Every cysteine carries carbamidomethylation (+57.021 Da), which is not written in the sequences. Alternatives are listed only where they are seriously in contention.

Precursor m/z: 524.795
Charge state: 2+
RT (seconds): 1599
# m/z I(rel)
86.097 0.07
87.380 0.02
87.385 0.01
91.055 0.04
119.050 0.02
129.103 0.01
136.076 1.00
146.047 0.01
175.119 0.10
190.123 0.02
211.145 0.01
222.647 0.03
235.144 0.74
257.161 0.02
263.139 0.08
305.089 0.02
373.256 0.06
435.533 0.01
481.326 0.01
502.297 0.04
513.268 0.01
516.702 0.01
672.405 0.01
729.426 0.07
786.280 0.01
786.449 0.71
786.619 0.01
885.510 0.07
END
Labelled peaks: {"175.119": "y1", "373.256": "y3", "502.297": "y4", "672.405": "y6", "729.426": "y7", "786.449": "y8", "885.510": "y9", "263.139": "b2", "257.161": "y2-NH3", "235.144": "a2", "86.097": "imm(L/I)", "136.076": "imm(Y)"}
Leading candidate: YVGGGLEVVR 99%
Modifications: none; Monoisotopic mass: 1047.5713 Da; Matched intensity: 92%; Bond coverage: 7 of 9; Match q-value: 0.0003; Protein: Methyltransferase type 11 domain-containing protein (SMACR_08982, A0A8S9A213); Location: 185-194; Neutral mass: 1047.575 Da

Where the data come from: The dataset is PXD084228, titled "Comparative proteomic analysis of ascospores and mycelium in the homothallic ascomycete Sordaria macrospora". Organism: Sordaria macrospora. The sample: genotype: wild type; medium: SWG medium. Cleavage enzyme: trypsin. The instrument in this experiment was Q Exactive HF; ions were fragmented by HCD.